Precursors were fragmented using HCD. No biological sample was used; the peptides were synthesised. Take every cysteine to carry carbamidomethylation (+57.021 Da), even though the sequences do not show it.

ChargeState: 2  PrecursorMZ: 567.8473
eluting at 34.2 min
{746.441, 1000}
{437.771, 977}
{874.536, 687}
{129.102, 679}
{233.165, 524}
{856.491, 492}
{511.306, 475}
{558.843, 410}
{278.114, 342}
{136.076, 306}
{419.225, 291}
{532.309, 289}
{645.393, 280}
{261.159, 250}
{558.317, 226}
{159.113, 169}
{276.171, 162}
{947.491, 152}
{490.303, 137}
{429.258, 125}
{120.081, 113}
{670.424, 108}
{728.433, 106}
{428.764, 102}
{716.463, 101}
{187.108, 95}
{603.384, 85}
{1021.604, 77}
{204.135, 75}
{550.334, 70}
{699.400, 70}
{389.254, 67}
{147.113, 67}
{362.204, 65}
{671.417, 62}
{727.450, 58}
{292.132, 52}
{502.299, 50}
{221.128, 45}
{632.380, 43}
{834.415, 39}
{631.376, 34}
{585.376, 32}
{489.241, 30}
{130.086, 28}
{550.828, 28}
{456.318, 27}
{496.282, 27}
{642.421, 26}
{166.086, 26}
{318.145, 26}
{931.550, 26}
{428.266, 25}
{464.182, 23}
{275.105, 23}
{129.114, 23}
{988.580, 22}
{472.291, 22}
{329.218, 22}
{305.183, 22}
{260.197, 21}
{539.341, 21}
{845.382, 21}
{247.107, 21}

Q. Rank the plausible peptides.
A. LFKTLLGGTGK (0.99)

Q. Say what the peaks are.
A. 147.113 = y1; 204.135 = y2; 305.183 = y3; 362.204 = y4; 419.225 = y5; 532.309 = y6; 645.393 = y7; 746.441 = y8; 874.536 = y9; 437.771 = y9++; 1021.604 = y10; 511.306 = y10++; 261.159 = b2; 389.254 = b3; 490.303 = b4; 603.384 = b5; 716.463 = b6; 988.580 = b10; 129.102 = y1-H2O; 130.086 = y1-NH3; 187.108 = y2-NH3; 728.433 = y8-H2O; 428.764 = y9-H2O++; 429.258 = y9-NH3++; 502.299 = y10-H2O++; 472.291 = b4-H2O; 585.376 = b5-H2O; 233.165 = a2; 558.843 = parent-H2O++; 276.171 = internal-FK; 456.318 = internal-KTLL; 120.081 = imm. F

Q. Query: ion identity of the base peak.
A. The signal at m/z 746.441 is annotated y8: the last 8 residues (TLLGGTGK), charge 1+.